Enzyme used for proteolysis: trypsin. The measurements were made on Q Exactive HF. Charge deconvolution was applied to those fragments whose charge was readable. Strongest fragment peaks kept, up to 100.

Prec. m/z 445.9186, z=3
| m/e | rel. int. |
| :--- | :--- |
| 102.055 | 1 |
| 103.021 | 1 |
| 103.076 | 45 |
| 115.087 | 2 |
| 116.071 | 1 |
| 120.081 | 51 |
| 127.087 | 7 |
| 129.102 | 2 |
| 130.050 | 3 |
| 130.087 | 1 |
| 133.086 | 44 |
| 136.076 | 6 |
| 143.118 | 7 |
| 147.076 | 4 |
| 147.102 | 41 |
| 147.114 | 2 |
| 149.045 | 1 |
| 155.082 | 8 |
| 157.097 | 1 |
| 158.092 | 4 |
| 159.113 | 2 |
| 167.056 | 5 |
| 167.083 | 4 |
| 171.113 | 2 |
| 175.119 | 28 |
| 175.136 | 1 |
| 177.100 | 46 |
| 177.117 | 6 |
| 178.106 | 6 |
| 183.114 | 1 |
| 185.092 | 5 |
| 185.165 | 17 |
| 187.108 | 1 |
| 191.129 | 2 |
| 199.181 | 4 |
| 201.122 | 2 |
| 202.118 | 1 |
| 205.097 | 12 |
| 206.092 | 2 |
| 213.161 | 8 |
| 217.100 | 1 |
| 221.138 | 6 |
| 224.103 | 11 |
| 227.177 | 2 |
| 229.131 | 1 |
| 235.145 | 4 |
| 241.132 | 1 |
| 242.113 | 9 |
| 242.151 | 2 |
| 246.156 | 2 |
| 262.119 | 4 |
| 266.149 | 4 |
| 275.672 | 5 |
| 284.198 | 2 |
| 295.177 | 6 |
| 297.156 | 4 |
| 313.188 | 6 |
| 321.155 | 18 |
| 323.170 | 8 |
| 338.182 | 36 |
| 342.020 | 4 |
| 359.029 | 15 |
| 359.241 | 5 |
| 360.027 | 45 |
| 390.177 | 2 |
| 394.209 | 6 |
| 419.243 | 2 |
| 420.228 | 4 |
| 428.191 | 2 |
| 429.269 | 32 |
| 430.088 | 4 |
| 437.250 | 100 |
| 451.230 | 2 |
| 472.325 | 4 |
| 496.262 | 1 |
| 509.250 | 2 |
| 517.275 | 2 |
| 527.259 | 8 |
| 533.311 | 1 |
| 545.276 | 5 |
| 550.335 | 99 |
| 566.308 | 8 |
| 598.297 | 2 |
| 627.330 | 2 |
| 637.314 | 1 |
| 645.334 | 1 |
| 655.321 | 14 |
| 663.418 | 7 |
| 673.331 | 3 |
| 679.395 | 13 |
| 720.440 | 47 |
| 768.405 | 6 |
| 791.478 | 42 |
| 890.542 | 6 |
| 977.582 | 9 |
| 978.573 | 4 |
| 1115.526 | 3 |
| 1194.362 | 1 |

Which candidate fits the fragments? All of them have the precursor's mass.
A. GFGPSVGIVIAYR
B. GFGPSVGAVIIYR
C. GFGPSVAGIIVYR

C

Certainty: 99%
Assigned peaks:
ion	m/z
y1	175.119
y2	338.182
y3	437.250
y4	550.335
y4^2+	275.672
y5	663.418
y6	720.440
y7	791.478
y8	890.542
y9	977.582
b2	205.097
b3	262.119
b6	545.276
b8	673.331
y1-NH3	158.092
y2-NH3	321.155
y3-H2O	419.243
y3-NH3	420.228
y4-NH3	533.311
b5-H2O	428.191
b6-H2O	527.259
b7-H2O	598.297
b8-H2O	655.321
b9-H2O	768.405
a2	177.100
a6	517.275
a8	645.334
internal-GP-CO	127.087
internal-VA-CO	143.118
internal-GP	155.082
internal-PS-CO	157.097
internal-SV-CO	159.113
internal-PS-H2O	167.083
internal-VA	171.113
internal-PS	185.092
internal-IV-CO	185.165
internal-SV	187.108
internal-II-CO	199.181
internal-IV	213.161
internal-GPS-H2O	224.103
internal-II	227.177
internal-GPS	242.113
internal-AGI	242.151
internal-GII	284.198
F immonium	120.081
Y immonium	136.076